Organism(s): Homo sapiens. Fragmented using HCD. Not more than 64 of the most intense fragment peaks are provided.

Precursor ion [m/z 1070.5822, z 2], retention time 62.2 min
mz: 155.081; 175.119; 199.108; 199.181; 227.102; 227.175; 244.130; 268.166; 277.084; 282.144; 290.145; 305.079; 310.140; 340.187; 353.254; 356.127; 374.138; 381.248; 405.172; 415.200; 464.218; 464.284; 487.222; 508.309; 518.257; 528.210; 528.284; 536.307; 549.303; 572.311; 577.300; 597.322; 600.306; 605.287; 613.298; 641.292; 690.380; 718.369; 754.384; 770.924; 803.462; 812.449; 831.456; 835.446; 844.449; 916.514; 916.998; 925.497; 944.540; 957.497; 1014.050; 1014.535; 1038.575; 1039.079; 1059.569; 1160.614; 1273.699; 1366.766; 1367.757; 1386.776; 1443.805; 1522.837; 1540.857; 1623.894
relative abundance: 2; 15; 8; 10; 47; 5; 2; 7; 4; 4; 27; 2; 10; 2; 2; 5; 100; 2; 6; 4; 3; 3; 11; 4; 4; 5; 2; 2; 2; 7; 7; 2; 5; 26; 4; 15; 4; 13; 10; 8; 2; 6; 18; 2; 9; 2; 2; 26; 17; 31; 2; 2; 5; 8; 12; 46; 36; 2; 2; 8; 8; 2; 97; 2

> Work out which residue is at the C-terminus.
Arginine, i.e. R.

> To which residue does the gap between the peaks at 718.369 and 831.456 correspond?
It works out to 113.087, which fits leucine or isoleucine (L/I) (residue mass 113.084).

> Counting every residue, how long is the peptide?
19 amino acid residues.

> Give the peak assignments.
175.12 y1 +R, 290.15 y2 +D, 405.17 y3 +D, 518.26 y4 +L, 605.29 y5 +S, 718.37 y6 +L, 831.46 y7 +L, 944.54 y8 +I, 1059.57 y9 +D, 1160.61 y10 +T, 1273.70 y11 +I, 1386.78 y12 +L, 1443.81 y13 +G, 1540.86 y14 +P, 844.45 y15^2 +M[+15.9949], 957.50 y17^2 +PE, 227.18 b2 +LL, 600.31 b5 +PEM[+15.9949], 754.38 b7 +PG, 1522.84 y14-H2O, 1623.89 y15-CH4SO, 812.45 y15-CH4SO^2, 835.45 y15-H2O^2, 925.50 y17-CH4SO^2, 536.31 b5-CH4SO, 690.38 b7-CH4SO, 803.46 b8-CH4SO, 199.18 a2, 572.31 a5, 1038.58 precursor-CH4SO^2, 155.08 int. PG, 199.11 int. PE-CO, 227.10 int. PE, 268.17 int. PGL, 277.08 int. EM[+15.9949], 340.19 int. LPE, 356.13 int. PEM[+15.9949]-H2O, 374.14 int. PEM[+15.9949], 381.25 int. PGLI, 415.20 int. M[+15.9949]PGL, 487.22 int. LPEM[+15.9949], 528.21 int. PEM[+15.9949]PG, 597.32 int. PGLITD, 641.29 int. PEM[+15.9949]PGL, 1039.08 precursor-CH4SO^2 13C

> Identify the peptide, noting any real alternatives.
LLPEM[+15.9949]PGLITDILLSLDDR
Confidence: secure
Alternative assignments: none

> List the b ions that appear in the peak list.
b2, b5 and b7.

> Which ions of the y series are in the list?
y1, y2, y3, y4, y5, y6, y7, y8, y9, y10, y11, y12, y13, y14, y15 and y17.

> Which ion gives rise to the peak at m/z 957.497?
That's y17^2 at m/z 957.497, in other words the last 17 residues (PEMPGLITDILLSLDDR), charge 2+.